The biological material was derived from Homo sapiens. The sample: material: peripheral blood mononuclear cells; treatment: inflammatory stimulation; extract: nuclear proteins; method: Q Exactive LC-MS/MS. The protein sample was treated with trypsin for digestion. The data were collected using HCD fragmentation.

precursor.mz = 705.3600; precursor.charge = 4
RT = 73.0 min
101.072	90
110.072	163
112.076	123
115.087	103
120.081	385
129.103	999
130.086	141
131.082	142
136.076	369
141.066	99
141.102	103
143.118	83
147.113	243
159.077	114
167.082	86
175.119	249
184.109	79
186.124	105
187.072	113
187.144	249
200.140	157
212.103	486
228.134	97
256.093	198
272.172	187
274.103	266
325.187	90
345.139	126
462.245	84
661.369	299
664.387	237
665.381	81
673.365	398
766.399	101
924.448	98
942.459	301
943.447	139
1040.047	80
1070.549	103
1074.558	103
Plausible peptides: {"ASDAAPNLDGFVKPGAHVKPGETFTYK picked at isotope +1": "favoured", "ASDAAPN(+0.98)LDGFVKPGAHVKPGETFTYK": "outside chance"}
A deamidated peptide is hard to tell from a heavier isotope of the unmodified one.
Taxon: Homo sapiens | Observed mass: 2817.411 Da (M+1 peak)
Identified fragments under the best match:
101.072	90 ?
110.072	163 H immonium
112.076	123 ?
115.087	103 ?
120.081	385 F immonium
129.103	999 y1-H2O
130.086	141 y1-NH3
131.082	142 a2
136.076	369 Y immonium
141.066	99 b2-H2O
141.102	103 ?
143.118	83 ?
147.113	243 y1
159.077	114 b2
167.082	86 ?
175.119	249 ?
184.109	79 ?
186.124	105 ?
187.072	113 ?
187.144	249 ?
200.140	157 ?
212.103	486 ?
228.134	97 ?
256.093	198 b3-H2O
272.172	187 ?
274.103	266 b3
325.187	90 PNL internal
345.139	126 b4
462.245	84 PGAHV internal
661.369	299 ?
664.387	237 ?
665.381	81 ?
673.365	398 ?
766.399	101 y14++
924.448	98 y8-H2O
942.459	301 y8
943.447	139 ?
1040.047	80 ?
1070.549	103 y9
1074.558	103 ?